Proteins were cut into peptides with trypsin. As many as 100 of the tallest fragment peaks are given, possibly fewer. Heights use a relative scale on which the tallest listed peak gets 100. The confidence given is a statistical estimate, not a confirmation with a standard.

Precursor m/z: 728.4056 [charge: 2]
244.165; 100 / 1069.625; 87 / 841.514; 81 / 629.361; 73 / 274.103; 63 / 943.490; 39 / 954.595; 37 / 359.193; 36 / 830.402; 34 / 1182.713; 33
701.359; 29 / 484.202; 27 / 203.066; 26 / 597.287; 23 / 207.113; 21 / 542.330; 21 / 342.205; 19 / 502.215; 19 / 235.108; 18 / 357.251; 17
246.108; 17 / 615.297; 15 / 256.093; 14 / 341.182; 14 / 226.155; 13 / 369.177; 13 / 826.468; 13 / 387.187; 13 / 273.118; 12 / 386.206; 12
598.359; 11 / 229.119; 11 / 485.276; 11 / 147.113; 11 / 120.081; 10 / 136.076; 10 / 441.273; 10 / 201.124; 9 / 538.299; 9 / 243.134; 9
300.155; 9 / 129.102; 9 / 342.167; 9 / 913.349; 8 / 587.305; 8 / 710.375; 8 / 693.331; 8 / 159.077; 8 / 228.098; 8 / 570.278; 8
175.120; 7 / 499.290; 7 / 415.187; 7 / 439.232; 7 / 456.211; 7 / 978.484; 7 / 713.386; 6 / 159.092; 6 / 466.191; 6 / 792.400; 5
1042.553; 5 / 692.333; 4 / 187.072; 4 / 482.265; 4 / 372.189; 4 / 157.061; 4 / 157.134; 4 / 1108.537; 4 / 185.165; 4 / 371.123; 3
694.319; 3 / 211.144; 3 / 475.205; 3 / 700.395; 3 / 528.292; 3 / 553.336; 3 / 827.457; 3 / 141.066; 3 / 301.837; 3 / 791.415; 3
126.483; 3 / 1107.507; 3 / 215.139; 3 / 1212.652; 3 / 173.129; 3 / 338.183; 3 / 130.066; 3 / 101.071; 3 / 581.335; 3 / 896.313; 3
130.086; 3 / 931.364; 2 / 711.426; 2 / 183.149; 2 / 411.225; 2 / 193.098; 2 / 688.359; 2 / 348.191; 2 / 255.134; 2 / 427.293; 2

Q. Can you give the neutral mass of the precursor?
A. Neutral mass = 2 × (m/z − 1.00728) = 1454.797 Da.

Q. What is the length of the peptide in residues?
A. Residues: 14.

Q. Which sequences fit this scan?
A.
1) SN(deam)AIDLLVSGQLPK (confidence 99%)

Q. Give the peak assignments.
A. {"imm(Q)": 101.071, "y1-H2O": 129.102, "y1-NH3": 130.086, "y1": 147.113, "int(N(deam)A-CO)": 159.077, "int(LP-CO)": 183.149, "int(N(deam)A)": 187.072, "int(ID-CO)": 201.124, "b2": 203.066, "int(LP)": 211.144, "y2-H2O": 226.155, "int(ID)": 229.119, "y2": 244.165, "a3": 246.108, "b3-H2O": 256.093, "int(SGQ)": 273.118, "b3": 274.103, "int(N(deam)AI)": 300.155, "int(IDL)": 342.205, "y3": 357.251, "a4": 359.193, "b4-H2O": 369.177, "int(VSGQ)": 372.189, "int(SGQL)": 386.206, "b4": 387.187, "int(DLLV)": 441.273, "b5-H2O": 484.202, "b5": 502.215, "y5": 542.330, "a6": 587.305, "b6-H2O": 597.287, "b6": 615.297, "y6": 629.361, "b7-H2O": 710.375, "b8": 827.457, "y8": 841.514, "y9": 954.595, "y10": 1069.625, "y11": 1182.713, "b12": 1212.652}

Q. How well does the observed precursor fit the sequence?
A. The theoretical m/z is 728.4063, which gives an error of -1.0 ppm.

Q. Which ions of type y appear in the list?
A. y1, y2, y3, y5, y6, y8, y9, y10 and y11.